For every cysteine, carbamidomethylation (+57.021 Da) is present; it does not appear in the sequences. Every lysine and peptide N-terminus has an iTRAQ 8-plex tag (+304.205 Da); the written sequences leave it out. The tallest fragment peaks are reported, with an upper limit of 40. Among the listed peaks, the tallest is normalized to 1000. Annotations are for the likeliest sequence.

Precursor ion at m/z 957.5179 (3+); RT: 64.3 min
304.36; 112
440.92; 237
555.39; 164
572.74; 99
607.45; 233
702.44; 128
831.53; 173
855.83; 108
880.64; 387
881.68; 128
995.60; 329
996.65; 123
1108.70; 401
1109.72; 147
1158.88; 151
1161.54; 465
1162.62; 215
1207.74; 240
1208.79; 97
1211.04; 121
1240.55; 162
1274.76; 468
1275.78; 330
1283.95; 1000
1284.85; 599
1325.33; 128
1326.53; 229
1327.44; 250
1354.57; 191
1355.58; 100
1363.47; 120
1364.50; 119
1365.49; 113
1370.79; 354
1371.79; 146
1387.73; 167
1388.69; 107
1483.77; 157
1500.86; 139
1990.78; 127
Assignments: y(2) (607.45) | y(2)++ (304.36) | y(5) (880.64) | y(5)++ (440.92) | y(6) (995.60) | y(7) (1108.70) | y(8) (1207.74) | y(9) (1370.79) | y(12)++ (855.83) | y(17)++ (1158.88) | y(18)++ (1240.55) | b(2) (555.39) | b(3) (702.44) | b(4) (831.53) | b(7) (1161.54) | b(8) (1274.76) | b(9) (1387.73) | b(10) (1500.86) | b(18)++ (1211.04) | y(10) or b(10)-NH3 (1483.77) | y(5) M+1 (881.68) | y(6) M+1 (996.65) | y(7) M+1 (1109.72) | b(7) M+1 (1162.62) | y(8) M+1 (1208.79) | b(8) M+1 (1275.78) | y(9) M+1 (1371.79) | b(9) M+1 (1388.69)
First choice: SYFENTDILIYVIDSADRK
Posterior probability: 0.99
Other contenders: none close
Modified residues: only the fixed ones; Theoretical neutral mass: 2869.5323 Da; Cleavages seen: 14 of 18

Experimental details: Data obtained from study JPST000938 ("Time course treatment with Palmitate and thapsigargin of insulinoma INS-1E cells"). Sample from Rattus rattus. Conditions of this sample: material: INS-1E insulinoma cells; strain: INS-1E. Proteins were cut into peptides with trypsin. For these measurements the instrument was LTQ Orbitrap Velos and fragmentation was done by CID. MS2 resolution: low (0.5 m/z tolerance).